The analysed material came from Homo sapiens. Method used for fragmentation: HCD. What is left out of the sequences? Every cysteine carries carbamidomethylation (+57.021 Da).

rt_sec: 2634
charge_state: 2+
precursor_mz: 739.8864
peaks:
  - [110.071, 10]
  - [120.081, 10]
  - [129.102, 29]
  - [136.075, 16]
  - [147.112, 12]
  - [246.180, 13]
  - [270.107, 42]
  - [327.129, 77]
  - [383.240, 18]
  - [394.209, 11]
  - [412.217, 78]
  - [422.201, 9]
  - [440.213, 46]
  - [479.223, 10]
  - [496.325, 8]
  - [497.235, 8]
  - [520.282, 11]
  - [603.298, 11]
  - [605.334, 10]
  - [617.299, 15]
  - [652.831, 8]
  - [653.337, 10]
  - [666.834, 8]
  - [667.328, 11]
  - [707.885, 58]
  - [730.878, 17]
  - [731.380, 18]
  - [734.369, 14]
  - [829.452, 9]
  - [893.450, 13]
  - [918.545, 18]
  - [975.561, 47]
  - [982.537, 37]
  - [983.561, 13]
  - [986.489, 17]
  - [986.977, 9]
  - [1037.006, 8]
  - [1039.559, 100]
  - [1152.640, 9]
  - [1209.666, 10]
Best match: PGDGIGPELM(ox)LHVK
Chance of being right: 0.99
Molecular formula: C65H107N17O20S
Calculated mass: 1477.7599 Da
Error: -1.1 ppm
Source protein: Isocitrate dehydrogenase [NAD] subunit gamma, mitochondrial (IDH3G, P51553)
Protein positions: 61-74
Protein's organism: Homo sapiens
Observed mass: 1477.758 Da
Order taken from the database: P1-D3, P7-M10
Interpreted peaks: y9 1039.559; a5 412.217; b4 327.129; p-CH4SO^2 707.885; y9-CH4SO 975.561; b5 440.213; b3 270.107; y8 982.537; y1-H2O 129.102; p-H2O^2+i 731.380; y8-CH4SO 918.545; y3 383.240; p-H2O^2 730.878; b12^2 617.299; y2 246.180; y1 147.112; y9^2 520.282; b6-H2O 479.223; y11 1209.666; imm H 110.071; y11^2 605.334; b5-H2O 422.201; y10 1152.640; b6 497.235; b13^2 666.834; y4 496.325